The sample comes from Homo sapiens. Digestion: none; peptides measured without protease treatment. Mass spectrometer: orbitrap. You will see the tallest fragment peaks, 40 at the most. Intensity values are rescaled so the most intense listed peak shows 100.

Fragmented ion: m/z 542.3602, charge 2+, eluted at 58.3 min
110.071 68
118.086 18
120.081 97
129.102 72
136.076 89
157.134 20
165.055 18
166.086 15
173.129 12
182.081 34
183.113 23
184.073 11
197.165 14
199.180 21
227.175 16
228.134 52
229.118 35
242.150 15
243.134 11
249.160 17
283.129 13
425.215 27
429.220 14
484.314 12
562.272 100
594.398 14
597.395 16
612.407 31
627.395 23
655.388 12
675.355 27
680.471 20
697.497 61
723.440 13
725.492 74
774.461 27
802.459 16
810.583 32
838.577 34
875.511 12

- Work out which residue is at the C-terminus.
  Valine [V].

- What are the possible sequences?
  KLKEILLQV
Assignment confidence: 98%

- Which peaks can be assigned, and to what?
  725.492 (b6) | 697.497 (a6) | 228.134 (y2-H2O) | 229.118 (y2-NH3) | 838.577 (b7) | 810.583 (a7) | 612.407 (b5) | 118.086 (y1) | 594.398 (b5-H2O)

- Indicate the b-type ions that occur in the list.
  b5, b6 and b7.

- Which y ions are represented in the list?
  y1.

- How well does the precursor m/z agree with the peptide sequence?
  The theoretical value, m/z 542.3604, yields a relative error of -0.4 ppm.